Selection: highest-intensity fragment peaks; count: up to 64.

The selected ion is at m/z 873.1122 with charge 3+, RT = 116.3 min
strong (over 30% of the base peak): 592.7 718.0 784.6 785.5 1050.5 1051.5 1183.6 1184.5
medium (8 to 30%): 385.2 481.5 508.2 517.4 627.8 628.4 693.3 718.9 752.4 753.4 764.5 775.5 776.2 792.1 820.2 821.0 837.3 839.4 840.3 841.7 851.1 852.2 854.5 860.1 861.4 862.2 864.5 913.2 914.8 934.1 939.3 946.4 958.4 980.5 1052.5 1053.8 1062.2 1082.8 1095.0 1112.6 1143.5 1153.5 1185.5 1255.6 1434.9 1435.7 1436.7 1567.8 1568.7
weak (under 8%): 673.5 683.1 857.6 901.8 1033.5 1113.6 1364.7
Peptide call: [TMTpro]-VASMAQSAPSEAPSC[Carbamidomethyl]SPFGK[TMTpro]
Reliability: 90%
Elemental formula: C100[13C]14H183N25[15N]4O36S2
Calculated mass: 2616.3173 Da
Mass error: -1.0 ppm
Explained intensity: 51%
Bond coverage: 8 of 19
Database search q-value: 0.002
Source protein: 55 kDa erythrocyte membrane protein (MPP1, Q00013)
Measured neutral mass: 2616.315 Da
Annotated peaks: 508.2 (y2), 592.7 (y8++), 673.5 (b11-H2O++), 693.3 (b4), 718.0 (b12++), 752.4 (y4), 753.4 (y4 iso1), 764.5 (b5), 775.5 (y12-H2O++), 784.6 (y12++), 820.2 (y13++), 839.4 (y5), 854.5 (y14-H2O++), 864.5 (a6), 1033.5 (b8-NH3), 1050.5 (b8), 1051.5 (b8 iso1), 1183.6 (y8), 1434.9 (b12), 1435.7 (b12 iso1), 1567.8 (y12), 1568.7 (y12 iso1)

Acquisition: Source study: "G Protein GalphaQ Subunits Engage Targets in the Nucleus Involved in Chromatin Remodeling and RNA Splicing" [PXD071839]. Taxonomy: Homo sapiens. Recorded for this sample: strain: HEK293A; material: cells; extract: streptavidin pulldown of biotinylated proteins; multiplexed conditions: Galphaq(Q209L)-TurboID, Galphaq(wild type)-TurboID, TurboID-CaaX control. Digested with trypsin. For these measurements the instrument was Orbitrap Fusion and fragmentation was done by CID. MS2 resolution: low (0.5 m/z tolerance).